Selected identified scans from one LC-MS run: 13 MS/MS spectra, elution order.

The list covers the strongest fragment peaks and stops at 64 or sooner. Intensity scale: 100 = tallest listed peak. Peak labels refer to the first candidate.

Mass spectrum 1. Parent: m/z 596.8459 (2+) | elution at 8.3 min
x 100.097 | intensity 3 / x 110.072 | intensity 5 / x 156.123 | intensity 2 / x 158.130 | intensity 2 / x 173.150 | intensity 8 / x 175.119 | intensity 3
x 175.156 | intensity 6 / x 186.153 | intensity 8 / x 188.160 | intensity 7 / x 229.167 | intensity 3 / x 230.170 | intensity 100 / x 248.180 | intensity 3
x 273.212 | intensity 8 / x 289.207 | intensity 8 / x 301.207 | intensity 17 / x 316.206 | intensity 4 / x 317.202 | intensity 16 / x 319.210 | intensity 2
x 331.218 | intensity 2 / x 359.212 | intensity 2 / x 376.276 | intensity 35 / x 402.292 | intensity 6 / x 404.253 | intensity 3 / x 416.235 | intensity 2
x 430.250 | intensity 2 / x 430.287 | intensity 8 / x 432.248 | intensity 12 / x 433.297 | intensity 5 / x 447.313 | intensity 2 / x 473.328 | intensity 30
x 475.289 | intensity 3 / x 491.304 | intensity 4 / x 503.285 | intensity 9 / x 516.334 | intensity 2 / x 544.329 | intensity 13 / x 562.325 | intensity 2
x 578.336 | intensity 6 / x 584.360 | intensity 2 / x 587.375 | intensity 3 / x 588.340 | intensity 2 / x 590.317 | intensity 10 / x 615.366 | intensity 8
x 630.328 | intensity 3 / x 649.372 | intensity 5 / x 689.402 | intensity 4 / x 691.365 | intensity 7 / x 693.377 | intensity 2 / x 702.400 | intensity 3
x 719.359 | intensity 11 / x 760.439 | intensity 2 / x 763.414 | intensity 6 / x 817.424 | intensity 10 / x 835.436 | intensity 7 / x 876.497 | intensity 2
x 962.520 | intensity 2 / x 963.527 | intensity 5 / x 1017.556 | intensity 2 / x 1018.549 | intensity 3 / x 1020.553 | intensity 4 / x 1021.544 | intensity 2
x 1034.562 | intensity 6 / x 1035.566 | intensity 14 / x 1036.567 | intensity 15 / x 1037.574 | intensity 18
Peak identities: 230.170 cleaved tag; 376.276 y1; 317.202 b1; 544.329 b3; 817.424 b6; 289.207 a1; 615.366 b4; 430.287 b2; 578.336 y3; 402.292 a2; 763.414 y5; 649.372 y4; 491.304 y2; 587.375 a4; 702.400 b5; 516.334 a3; 588.340 precursor-17^2; 876.497 y6
Suggested sequence: (tmt)-SLNASDK(tmt)
Certainty: very high
Alternatives: none
Mods: a TMT 6/10/11-plex tag on the N-terminus and a TMT 6/10/11-plex tag on K7; Molecular formula: C45[13C]8H91N11[15N]2O17; Mass error: -7.7 ppm; Organism: Danio rerio

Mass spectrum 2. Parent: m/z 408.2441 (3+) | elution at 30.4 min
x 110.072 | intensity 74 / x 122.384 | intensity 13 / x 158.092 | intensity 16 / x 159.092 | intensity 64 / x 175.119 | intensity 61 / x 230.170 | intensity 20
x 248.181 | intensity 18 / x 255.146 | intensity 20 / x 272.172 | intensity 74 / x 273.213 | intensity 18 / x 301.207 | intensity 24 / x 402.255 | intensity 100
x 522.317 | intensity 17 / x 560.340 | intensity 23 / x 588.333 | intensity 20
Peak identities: 402.255 b2; 110.072 Imm-H; 272.172 y2; 159.092 Imm-W; 175.119 y1; 301.207 b1; 560.340 a3; 588.333 b3; 255.146 y2-17; 230.170 cleaved tag; 273.213 a1; 522.317 y4; 158.092 y1-17
Suggested sequence: (tmt)-ATWIIHPR
Certainty: very high
Alternatives: none
Mods: a TMT 6/10/11-plex tag on the N-terminus; Molecular formula: C55[13C]4H92N15[15N]O12; Mass error: -6.6 ppm; Organism: Danio rerio

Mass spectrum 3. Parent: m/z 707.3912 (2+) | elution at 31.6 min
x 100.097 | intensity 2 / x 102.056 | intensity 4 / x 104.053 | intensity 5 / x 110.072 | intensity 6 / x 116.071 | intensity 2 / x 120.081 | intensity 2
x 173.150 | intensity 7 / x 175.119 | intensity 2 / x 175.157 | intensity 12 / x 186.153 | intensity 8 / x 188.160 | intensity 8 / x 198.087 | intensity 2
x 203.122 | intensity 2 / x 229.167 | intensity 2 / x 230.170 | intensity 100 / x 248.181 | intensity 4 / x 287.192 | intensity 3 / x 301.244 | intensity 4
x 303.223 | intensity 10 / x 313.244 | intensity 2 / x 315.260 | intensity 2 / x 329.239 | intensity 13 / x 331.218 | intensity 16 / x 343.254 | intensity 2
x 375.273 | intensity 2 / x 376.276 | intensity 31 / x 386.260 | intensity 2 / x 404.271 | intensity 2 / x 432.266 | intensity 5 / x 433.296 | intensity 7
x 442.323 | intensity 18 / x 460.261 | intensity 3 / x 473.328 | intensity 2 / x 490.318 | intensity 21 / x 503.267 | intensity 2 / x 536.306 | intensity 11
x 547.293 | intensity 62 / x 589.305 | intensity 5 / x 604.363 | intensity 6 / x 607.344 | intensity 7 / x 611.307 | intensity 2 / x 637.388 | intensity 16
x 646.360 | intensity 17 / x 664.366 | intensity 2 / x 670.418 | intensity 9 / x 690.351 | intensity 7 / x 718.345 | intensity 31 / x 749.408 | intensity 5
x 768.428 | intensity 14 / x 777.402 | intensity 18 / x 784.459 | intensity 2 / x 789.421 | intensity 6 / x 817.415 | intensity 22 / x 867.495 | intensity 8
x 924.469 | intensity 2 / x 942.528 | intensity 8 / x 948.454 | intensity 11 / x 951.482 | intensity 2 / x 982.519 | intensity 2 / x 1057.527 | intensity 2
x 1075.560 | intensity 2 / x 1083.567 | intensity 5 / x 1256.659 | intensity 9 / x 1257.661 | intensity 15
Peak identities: 230.170 cleaved tag; 547.293 b3; 376.276 y1; 490.318 y3; 777.402 b5; 646.360 b4; 637.388 y4; 331.218 b1; 768.428 y5; 303.223 a1; 867.495 y6; 433.296 y2; 432.266 b2; 104.053 Imm-M; 749.408 a5; 1083.567 y8; 924.469 b6; 982.519 y7; 120.081 Imm-F; 404.271 a2
Suggested sequence: (tmt)-TTDVMFGGK(tmt)
Certainty: very high
Alternatives: none
Mods: a TMT 6/10/11-plex tag on the N-terminus and a TMT 6/10/11-plex tag on K9; Molecular formula: C57[13C]8H106N12[15N]2O18S; Mass error: -4.3 ppm
Likely also present: (tmt)-TEEEVMVLDDQNNK(tmt)/3 at m/z 708.03, with 460.261 b2; 589.305 b3; 604.363 y3; 718.345 b4; 817.415 b5; 948.454 b6; 1075.560 y7

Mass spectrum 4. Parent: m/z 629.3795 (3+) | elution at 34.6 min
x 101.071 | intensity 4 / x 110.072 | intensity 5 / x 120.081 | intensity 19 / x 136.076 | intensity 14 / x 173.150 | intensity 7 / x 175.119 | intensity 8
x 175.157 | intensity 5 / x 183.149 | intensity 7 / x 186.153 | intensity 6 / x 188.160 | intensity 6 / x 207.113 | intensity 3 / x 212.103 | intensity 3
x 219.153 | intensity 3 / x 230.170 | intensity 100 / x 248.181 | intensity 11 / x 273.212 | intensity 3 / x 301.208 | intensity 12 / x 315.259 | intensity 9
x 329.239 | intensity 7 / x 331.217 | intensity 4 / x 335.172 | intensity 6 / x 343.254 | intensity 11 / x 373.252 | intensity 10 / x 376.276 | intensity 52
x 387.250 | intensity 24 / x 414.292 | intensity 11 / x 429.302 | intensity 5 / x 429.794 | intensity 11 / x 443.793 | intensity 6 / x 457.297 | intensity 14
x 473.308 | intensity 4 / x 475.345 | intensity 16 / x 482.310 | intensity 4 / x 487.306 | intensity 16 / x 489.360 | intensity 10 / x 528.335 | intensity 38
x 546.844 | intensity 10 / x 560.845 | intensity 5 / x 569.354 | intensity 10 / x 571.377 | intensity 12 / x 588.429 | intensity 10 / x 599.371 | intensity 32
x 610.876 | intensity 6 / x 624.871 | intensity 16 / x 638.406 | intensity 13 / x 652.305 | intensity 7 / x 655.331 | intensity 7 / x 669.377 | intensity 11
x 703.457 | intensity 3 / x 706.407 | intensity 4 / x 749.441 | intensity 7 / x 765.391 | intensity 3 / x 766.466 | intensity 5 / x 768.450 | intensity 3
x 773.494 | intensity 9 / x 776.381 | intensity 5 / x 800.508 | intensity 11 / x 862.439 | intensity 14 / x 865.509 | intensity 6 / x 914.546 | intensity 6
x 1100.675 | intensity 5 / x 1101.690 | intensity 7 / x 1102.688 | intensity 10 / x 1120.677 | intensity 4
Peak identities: 230.170 cleaved tag; 376.276 y1; 387.250 b3^2; 120.081 Imm-F; 475.345 y2; 624.871 b7^2; 487.306 b5^2; 136.076 Imm-Y; 638.406 y3; 773.494 b3; 749.441 y4-17; 443.793 b4^2; 560.845 b6^2; 766.466 y4; 1120.677 b6; 706.407 b8^2; 101.071 Imm-Q
Suggested sequence: (tmt)-K(tmt)GEISFQYVK(tmt)
Certainty: very high
Alternatives: none
Mods: a TMT 6/10/11-plex tag on the N-terminus, a TMT 6/10/11-plex tag on K1 and a TMT 6/10/11-plex tag on K10; Molecular formula: C80[13C]12H147N16[15N]3O22; Mass error: -6.1 ppm; Organism: Danio rerio

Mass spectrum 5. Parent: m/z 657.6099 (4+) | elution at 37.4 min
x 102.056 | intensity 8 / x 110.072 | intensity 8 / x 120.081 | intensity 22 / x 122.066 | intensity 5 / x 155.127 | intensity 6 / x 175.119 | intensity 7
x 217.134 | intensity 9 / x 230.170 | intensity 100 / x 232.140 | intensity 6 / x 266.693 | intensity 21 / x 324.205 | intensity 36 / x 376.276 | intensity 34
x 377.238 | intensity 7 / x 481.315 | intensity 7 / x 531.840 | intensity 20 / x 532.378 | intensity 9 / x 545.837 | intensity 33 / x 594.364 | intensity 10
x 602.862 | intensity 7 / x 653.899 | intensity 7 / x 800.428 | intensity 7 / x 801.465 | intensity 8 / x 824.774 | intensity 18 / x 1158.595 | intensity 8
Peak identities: 230.170 cleaved tag; 324.205 y3^2; 376.276 y1; 545.837 b5^2; 120.081 Imm-F; 266.693 y2^2; 594.364 b6^2; 532.378 y2; 102.056 Imm-E; 481.315 b4^2; 377.238 b1
Suggested sequence: (tmt)-FK(tmt)LNEPFEETTADDRK(tmt)
Certainty: high
Alternatives: none
Mods: a TMT 6/10/11-plex tag on the N-terminus, a TMT 6/10/11-plex tag on K2 and a TMT 6/10/11-plex tag on K16; Molecular formula: C109[13C]12H190N25[15N]3O36; Mass error: -4.0 ppm; Organism: Danio rerio

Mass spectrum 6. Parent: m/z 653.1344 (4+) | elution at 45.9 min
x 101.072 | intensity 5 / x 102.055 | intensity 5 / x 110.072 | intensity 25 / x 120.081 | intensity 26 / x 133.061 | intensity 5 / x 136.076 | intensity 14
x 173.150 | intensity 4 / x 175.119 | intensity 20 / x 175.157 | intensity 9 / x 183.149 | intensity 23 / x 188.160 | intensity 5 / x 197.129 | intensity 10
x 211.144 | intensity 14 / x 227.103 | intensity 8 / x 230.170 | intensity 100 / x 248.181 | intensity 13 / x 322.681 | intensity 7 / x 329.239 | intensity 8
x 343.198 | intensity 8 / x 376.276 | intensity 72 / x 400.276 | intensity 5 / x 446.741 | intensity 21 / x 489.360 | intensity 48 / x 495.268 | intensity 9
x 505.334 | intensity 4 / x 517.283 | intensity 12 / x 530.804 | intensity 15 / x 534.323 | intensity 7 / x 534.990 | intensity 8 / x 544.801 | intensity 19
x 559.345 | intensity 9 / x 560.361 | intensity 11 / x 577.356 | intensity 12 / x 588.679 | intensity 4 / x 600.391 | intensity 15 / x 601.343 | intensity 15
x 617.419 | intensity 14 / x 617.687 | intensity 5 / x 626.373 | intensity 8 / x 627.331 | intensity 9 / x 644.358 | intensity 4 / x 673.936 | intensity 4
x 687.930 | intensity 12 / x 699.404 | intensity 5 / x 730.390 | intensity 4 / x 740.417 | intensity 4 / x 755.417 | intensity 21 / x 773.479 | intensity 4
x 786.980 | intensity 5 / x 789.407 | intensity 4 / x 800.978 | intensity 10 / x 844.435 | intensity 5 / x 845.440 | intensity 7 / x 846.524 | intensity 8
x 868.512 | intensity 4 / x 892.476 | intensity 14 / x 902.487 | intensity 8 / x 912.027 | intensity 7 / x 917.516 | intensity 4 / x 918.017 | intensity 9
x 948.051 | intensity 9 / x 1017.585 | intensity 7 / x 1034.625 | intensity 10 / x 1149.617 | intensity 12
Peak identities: 230.170 cleaved tag; 376.276 y1; 489.360 y2; 120.081 Imm-F; 600.391 y3-17; 617.419 y3; 136.076 Imm-Y; 687.930 b7^2; 800.978 b9^2; 627.331 b3-17; 918.017 b11-17^2 isotope; 846.524 y6; 322.681 b3^2; 1017.585 b6; 534.323 b9^3; 617.687 b11^3; 101.072 Imm-Q; 102.055 Imm-E; 917.516 b11-17^2; 588.679 b10^3; 644.358 b3; 740.417 b4-17
Suggested sequence: (tmt)-REELIFK(tmt)PEYSAAQLK(tmt)
Certainty: very high
Alternatives: none
Mods: a TMT 6/10/11-plex tag on the N-terminus, a TMT 6/10/11-plex tag on K7 and a TMT 6/10/11-plex tag on K16; Molecular formula: C112[13C]12H200N25[15N]3O32; Mass error: -4.3 ppm; Organism: Danio rerio

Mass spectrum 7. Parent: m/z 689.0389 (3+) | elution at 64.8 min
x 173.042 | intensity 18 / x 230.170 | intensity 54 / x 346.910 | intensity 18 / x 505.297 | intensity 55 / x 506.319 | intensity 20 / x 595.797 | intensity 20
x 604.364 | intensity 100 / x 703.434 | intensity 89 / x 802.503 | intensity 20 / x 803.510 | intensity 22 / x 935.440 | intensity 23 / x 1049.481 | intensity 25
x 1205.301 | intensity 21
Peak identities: 604.364 b3; 703.434 b4; 505.297 b2; 230.170 cleaved tag; 1049.481 y9; 935.440 y8; 802.503 b5
Suggested sequence: (tmt)-FQVVVLTNSSLDEQTR
Certainty: high
Alternatives: none
Mods: a TMT 6/10/11-plex tag on the N-terminus; Molecular formula: C87[13C]4H150N23[15N]O30; Mass error: -5.1 ppm; Organism: Danio rerio

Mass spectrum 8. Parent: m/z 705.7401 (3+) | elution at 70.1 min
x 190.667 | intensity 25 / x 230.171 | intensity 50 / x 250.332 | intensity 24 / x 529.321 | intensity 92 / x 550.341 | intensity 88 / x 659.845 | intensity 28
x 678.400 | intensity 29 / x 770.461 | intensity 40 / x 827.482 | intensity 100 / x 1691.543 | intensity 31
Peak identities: 827.482 b6; 529.321 b3; 550.341 y3; 230.171 cleaved tag; 770.461 b5; 678.400 y4
Suggested sequence: (tmt)-LADLQGIQQQLQSSK(tmt)
Certainty: high
Alternatives: none
Mods: a TMT 6/10/11-plex tag on the N-terminus and a TMT 6/10/11-plex tag on K15; Molecular formula: C86[13C]8H161N23[15N]2O29; Mass error: -5.5 ppm; Organism: Danio rerio

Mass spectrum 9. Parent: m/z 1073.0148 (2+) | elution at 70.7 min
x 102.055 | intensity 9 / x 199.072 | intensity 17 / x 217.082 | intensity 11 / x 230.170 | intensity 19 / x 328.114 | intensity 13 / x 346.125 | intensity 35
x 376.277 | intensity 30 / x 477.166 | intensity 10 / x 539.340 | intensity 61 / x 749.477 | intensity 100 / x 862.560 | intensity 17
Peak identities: 749.477 y4; 539.340 y2; 346.125 b3; 376.277 y1; 230.170 cleaved tag; 862.560 y5; 199.072 b2-18; 328.114 b3-18; 217.082 b2; 477.166 b4; 102.055 a1
Suggested sequence: (ac)-SSEMQNDSSAGFLPIYK(tmt)
Certainty: high
Alternatives: none
Mods: acetylation on the N-terminus and a TMT 6/10/11-plex tag on K17; Molecular formula: C91[13C]4H146N21[15N]O32S; Mass error: -6.9 ppm; Organism: Danio rerio

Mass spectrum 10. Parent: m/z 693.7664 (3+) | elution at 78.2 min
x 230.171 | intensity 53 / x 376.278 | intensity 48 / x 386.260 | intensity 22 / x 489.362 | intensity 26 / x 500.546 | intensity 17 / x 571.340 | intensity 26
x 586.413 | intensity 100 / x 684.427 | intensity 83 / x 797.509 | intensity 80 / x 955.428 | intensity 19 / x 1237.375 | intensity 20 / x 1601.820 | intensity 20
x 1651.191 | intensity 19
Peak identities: 586.413 y3; 684.427 b5; 797.509 b6; 230.171 cleaved tag; 376.278 y1; 571.340 b4; 489.362 y2; 386.260 b2
Suggested sequence: (tmt)-GVQGIIIVNAEGIPIK(tmt)
Certainty: high
Alternatives: none
Mods: a TMT 6/10/11-plex tag on the N-terminus and a TMT 6/10/11-plex tag on K16; Molecular formula: C90[13C]8H169N21[15N]2O25; Mass error: -4.6 ppm; Organism: Danio rerio

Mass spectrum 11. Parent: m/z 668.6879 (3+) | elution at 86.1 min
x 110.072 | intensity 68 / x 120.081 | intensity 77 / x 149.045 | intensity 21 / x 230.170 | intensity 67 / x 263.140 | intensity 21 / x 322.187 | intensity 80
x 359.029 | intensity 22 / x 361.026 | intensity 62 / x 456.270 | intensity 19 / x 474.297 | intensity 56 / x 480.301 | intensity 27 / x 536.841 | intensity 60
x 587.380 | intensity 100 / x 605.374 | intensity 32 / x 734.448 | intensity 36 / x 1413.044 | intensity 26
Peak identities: 587.380 b3; 322.187 y2; 120.081 Imm-F; 110.072 Imm-H; 230.170 cleaved tag; 474.297 b2; 734.448 b4
Suggested sequence: (tmt)-MLLFPLTQQHEDFR
Certainty: high
Alternatives: none
Mods: a TMT 6/10/11-plex tag on the N-terminus; Molecular formula: C89[13C]4H143N22[15N]O24S; Mass error: -4.1 ppm; Organism: Danio rerio

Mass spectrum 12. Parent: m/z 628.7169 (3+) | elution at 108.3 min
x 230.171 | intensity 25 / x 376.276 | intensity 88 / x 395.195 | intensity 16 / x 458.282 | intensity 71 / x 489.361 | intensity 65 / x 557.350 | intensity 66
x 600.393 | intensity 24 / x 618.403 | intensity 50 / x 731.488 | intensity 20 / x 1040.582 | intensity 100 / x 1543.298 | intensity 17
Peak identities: 1040.582 b8; 376.276 y1; 458.282 b2; 557.350 b3; 489.361 y2; 618.403 y3; 230.171 cleaved tag; 600.393 y3-18; 731.488 y4
Suggested sequence: (tmt)-LDVAPISDIIEIK(tmt)
Certainty: very high
Alternatives: none
Mods: a TMT 6/10/11-plex tag on the N-terminus and a TMT 6/10/11-plex tag on K13; Molecular formula: C81[13C]8H152N16[15N]2O25; Mass error: -5.1 ppm; Organism: Danio rerio

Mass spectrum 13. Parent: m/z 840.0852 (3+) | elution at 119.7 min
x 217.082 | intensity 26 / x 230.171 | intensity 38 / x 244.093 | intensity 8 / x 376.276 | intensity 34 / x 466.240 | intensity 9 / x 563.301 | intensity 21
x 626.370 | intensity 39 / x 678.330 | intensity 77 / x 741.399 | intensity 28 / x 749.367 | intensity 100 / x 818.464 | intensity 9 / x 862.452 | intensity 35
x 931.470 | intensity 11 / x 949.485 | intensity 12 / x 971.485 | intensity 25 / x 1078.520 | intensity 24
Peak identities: 749.367 b5; 678.330 b4; 626.370 y3; 230.171 cleaved tag; 862.452 b6; 376.276 y1; 741.399 y4; 217.082 int. SE; 971.485 y6; 1078.520 b8; 563.301 b3; 949.485 b7; 931.470 b7-18; 244.093 int. DQ
Suggested sequence: (tmt)-AFDDAISELDQLTEDSYK(tmt)
Certainty: very high
Alternatives: none
Mods: a TMT 6/10/11-plex tag on the N-terminus and a TMT 6/10/11-plex tag on K18; Molecular formula: C105[13C]8H174N22[15N]2O40; Mass error: -7.6 ppm; Organism: Danio rerio

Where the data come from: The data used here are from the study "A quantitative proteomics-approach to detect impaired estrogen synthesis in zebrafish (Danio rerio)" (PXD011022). Origin (species): Danio rerio. Experimental condition: material: testis; time: 21 days exposure. The enzyme used for digestion was trypsin. The peptides were measured on Q Exactive.